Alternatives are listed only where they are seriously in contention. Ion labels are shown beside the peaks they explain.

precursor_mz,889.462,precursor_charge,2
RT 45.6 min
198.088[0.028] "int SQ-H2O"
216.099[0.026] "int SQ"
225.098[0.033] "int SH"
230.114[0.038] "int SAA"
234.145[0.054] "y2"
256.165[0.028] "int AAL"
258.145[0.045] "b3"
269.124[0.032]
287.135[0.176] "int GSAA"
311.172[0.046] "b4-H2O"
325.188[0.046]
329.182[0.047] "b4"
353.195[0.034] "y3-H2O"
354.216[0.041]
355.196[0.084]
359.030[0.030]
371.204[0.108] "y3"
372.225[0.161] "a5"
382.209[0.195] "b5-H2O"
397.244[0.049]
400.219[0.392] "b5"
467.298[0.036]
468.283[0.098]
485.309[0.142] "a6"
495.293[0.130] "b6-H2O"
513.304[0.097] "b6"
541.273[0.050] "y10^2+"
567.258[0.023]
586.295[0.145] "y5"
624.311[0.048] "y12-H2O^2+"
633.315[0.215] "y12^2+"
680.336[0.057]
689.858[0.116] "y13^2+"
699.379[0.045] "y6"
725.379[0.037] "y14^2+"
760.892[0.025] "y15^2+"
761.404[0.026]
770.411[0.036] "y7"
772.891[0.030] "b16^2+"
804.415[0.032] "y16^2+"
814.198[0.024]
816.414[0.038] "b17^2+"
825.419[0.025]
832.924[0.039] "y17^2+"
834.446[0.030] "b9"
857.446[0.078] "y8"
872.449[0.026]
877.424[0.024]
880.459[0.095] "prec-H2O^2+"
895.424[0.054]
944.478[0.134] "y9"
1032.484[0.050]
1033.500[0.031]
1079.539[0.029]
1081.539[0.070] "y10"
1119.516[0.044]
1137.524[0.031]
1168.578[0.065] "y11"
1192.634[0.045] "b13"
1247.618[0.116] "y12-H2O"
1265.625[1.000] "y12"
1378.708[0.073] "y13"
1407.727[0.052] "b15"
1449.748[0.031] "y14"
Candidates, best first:
- LGSAALPSHSSAISQHSK 99%
Modified residues: none
Chemical formula: C75H124N24O26
Theoretical neutral mass: 1776.9119 Da
Matched intensity: 84%
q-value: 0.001
Residues whose order the peaks leave open: S14-Q15

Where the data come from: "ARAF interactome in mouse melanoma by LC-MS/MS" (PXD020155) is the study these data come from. In terms of species, the sample is from Mus musculus. Sample details: strain: NRAS-mutated mouse melanoma cells; material: cultured melanoma cells; medium: HAM F-12 with 10% fetal bovine serum; extract: anti-ARAF immunoprecipitation, on-bead tryptic digest. Proteins were subjected to digestion with trypsin. Recorded with HCD fragmentation (instrument: Q Exactive HF-X).